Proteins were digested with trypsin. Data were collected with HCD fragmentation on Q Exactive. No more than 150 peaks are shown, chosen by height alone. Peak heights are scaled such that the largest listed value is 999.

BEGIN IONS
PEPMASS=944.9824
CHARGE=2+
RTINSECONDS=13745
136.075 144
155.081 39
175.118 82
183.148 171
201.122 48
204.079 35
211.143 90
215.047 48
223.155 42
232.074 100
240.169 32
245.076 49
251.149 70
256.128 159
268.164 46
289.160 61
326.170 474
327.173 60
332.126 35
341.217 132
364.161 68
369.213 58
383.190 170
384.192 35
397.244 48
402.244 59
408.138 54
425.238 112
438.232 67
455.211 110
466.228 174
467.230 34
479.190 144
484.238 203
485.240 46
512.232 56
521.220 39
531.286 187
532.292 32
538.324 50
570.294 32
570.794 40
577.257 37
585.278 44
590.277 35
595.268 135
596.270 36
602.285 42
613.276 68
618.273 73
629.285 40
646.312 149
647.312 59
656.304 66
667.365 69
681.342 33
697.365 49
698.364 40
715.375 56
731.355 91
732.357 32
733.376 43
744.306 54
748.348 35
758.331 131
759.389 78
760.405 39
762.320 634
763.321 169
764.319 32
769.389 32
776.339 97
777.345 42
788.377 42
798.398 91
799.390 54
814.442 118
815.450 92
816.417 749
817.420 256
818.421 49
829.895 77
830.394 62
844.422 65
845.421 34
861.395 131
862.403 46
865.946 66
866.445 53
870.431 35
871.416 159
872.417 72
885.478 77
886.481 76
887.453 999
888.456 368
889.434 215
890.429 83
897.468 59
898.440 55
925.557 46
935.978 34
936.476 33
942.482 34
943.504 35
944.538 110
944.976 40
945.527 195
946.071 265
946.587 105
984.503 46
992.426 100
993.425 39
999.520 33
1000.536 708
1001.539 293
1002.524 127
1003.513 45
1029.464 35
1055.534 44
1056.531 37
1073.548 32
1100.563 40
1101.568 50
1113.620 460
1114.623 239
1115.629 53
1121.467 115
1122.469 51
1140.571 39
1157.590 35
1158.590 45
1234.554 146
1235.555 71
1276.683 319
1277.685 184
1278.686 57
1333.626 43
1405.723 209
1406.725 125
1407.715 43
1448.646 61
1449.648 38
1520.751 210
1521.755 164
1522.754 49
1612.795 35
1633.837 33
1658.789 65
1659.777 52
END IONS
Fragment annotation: 136.08 = imm(Y); 155.08 = internal-GP; 175.12 = y1; 183.15 = internal-PL-CO; 211.14 = internal-PL; 245.08 = internal-DE; 256.13 = b3; 268.16 = internal-GPL; 289.16 = y2; 326.17 = internal-PLD; 327.17 = internal-PLD 13C; 341.22 = a4; 369.21 = b4; 383.19 = internal-GPLD; 384.19 = internal-GPLD 13C; 402.24 = y3; 408.14 = internal-DEY; 455.21 = internal-PLDE; 466.23 = b5-H2O; 467.23 = b5-H2O 13C; 484.24 = b5; 485.24 = b5 13C; 521.22 = internal-LDEY; 531.29 = y4; 532.29 = y4 13C; 595.27 = b6-H2O; 596.27 = b6-H2O 13C; 613.28 = b6; 618.27 = internal-PLDEY; 629.29 = y5-NH3; 646.31 = y5; 647.31 = y5 13C; 731.36 = internal-PLDEYL; 732.36 = internal-PLDEYL 13C; 748.35 = a7; 758.33 = b7-H2O; 759.39 = y6; 776.34 = b7; 777.35 = b7 13C; 799.39 = y7-NH3; 816.42 = y7; 817.42 = y7 13C; 818.42 = y7 13C2; 865.95 = y15^2; 866.45 = y15^2 13C; 870.43 = y8-NH3; 871.42 = b8-H2O; 872.42 = b8-H2O 13C; 887.45 = y8; 888.46 = y8 13C; 889.43 = b8; 890.43 = b8 13C; 935.98 = p-H2O^2; 936.48 = p-H2O^2 13C; 944.98 = p^2; 984.50 = b9-H2O; 1000.54 = y9; 1001.54 = y9 13C; 1055.53 = b10-H2O; 1056.53 = b10-H2O 13C; 1073.55 = b10; 1113.62 = y10; 1114.62 = y10 13C; 1115.63 = y10 13C2; 1276.68 = y11; 1277.69 = y11 13C; 1278.69 = y11 13C2; 1405.72 = y12; 1406.73 = y12 13C; 1520.75 = y13; 1521.76 = y13 13C; 1522.75 = y13 13C2; 1633.84 = y14
Best hit: TGPLDEYLIAGLDEINR
P(correct): 99%
Mods: none | Chemical formula: C83H133N21O29 | Calculated mass: 1887.9578 Da | Precursor mass error: -4.0 ppm | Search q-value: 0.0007 | Residues whose order the peaks leave open: T1-G2